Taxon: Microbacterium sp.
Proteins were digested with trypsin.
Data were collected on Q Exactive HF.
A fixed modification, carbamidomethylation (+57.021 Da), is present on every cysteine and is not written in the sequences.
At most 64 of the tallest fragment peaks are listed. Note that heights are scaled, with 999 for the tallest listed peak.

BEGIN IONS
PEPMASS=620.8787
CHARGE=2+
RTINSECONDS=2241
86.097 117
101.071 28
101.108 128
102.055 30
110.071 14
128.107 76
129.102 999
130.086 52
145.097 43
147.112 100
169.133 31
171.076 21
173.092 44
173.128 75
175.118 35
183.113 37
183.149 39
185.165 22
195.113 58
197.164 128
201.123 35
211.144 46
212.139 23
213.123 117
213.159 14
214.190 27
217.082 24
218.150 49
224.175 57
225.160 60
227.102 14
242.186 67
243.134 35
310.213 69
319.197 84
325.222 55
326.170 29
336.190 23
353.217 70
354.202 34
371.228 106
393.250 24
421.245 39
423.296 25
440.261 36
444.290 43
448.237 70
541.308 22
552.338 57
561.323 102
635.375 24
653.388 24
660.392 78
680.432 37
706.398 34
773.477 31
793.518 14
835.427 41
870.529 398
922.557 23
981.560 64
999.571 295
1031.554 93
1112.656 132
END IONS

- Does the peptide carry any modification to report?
  No reportable modification.

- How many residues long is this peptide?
  Length: 11 residues.

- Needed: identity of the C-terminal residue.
  It is lysine (K).

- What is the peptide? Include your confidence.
  KIEPIVLETAK
Confidence in the match: secure, 99%

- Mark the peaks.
  Imm-L/I	86.097
a1	101.108
Imm-E	102.055
y1-18	129.102
y1-17	130.086
int TA-28	145.097
y1	147.112
int TA	173.092
int PI-28	183.149
int IV-28	185.165
y2-17	201.123
int PI	211.144
int IV	213.159
a2	214.190
y2	218.150
b2-18	224.175
b2-17	225.160
int EP	227.102
b2	242.186
int IE	243.134
int PIV	310.213
y3	319.197
b3-18	353.217
b3-17	354.202
b3	371.228
int PIVL	423.296
y4	448.237
int PIVLE	552.338
y5	561.323
int PIVLET	653.388
y6	660.392
b6	680.432
y7	773.477
b7	793.518
y8	870.529
b8	922.557
y9-18	981.560
y9	999.571
y10	1112.656

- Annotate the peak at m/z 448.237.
  The ion observed at m/z 448.237 is y4. It represents the last 4 residues (ETAK), charge 1+.